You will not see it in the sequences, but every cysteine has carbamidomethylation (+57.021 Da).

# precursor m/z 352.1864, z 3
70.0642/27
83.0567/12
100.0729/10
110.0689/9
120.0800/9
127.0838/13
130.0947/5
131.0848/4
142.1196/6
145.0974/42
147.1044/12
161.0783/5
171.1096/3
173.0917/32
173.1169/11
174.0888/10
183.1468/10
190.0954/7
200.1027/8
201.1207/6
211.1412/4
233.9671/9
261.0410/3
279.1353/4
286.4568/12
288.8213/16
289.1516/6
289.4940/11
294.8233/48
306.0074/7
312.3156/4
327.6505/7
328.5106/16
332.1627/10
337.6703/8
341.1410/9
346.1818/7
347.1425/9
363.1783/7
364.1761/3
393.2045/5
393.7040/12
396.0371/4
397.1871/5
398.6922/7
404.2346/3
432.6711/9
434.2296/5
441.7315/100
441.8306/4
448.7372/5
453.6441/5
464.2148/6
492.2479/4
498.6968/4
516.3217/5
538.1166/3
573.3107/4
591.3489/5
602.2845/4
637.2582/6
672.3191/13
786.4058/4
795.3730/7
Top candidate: ATPIAHTMGR
Probability correct: 90%
Molecular formula: C44H75N15O13S | Monoisotopic mass: 1053.5389 Da | Matched intensity: 43% | Bonds covered: 4 of 9 | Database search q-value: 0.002 | From protein: Small ribosomal subunit protein uS7 (rps7, I3R1G8) | Protein positions: 46-55 | Neutral mass: 1053.537 Da
Identified fragments:
363.1783	y3
672.3191	y6
393.2045	y7^2+
441.7315	y8^2+
294.8233	y8^3+
173.0917	b2
573.3107	b6-H2O
145.0974	a2
346.1818	precursor-H2O^3+
70.0642	imm P
110.0689	imm H

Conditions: The sample is from Haloferax mediterranei ATCC 33500. Sample conditions: strain: R-4 (ATCC 33500); material: membrane fraction (detergent micelles); genotype: wild type; treatment: anaerobic with 50 mM nitrate (denitrifying); time: 6 days anaerobic incubation; medium: 20% salt water with 0.5% yeast extract; extract: Triton X-100 solubilised membrane proteins; method: reversed-phase peptide LC, positive ESI QTOF, Auto MS/MS. Protease used: trypsin. For these spectra the fragmentation method was CID.